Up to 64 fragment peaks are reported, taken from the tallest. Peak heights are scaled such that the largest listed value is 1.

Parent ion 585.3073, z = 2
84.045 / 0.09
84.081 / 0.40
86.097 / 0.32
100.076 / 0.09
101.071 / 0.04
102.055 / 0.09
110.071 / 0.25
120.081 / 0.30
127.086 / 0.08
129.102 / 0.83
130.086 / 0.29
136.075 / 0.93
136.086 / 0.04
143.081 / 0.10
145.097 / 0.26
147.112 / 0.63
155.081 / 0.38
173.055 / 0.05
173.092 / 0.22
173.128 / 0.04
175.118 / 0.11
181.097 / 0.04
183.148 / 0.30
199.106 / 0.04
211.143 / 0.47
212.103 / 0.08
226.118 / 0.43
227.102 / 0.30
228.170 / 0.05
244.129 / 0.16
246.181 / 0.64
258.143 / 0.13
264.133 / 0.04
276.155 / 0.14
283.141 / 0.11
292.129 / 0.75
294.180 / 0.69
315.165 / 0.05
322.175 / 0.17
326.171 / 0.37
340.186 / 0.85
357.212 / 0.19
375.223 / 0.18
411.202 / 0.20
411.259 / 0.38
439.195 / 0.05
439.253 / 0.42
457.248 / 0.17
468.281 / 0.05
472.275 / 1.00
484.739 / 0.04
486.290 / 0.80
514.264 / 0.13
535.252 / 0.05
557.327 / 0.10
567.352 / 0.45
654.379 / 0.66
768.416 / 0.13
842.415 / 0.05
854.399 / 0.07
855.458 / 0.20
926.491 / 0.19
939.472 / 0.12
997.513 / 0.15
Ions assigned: 147.112 y1, 276.155 y2, 486.290 y4, 557.327 y5, 654.379 y6, 768.416 y7, 855.458 y8, 926.491 y9, 173.092 b2, 244.129 b3, 315.165 b4, 129.102 y1-H2O, 130.086 y1-NH3, 258.143 y2-H2O, 468.281 y4-H2O, 155.081 b2-H2O, 226.118 b3-H2O, 145.097 a2, 283.141 int. NPA, 322.175 int. PIE-H2O, 340.186 int. PIE, 84.045 Imm-E-H2O, 84.081 Imm-K-NH3, 86.097 Imm-L/I, 102.055 Imm-E
Candidate: ATAASNPAPIEK
Match confidence: 0.90
PTMs: none
Precursor error: -7.5 ppm
Bonds covered: 9 of 11
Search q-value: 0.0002
Precursor neutral mass: 1168.600 Da
Order not fixed by the main ion series: A1-T2, P9-I10

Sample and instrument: Sample origin: Mytilus edulis. Conditions of this sample: material: digestive gland mitochondria; extract: phosphoprotein enrichment; treatment: hypoxia-reoxygenation (10 min anoxia, 15 min reoxygenation). Proteins were subjected to digestion with trypsin. The instrument was Q Exactive.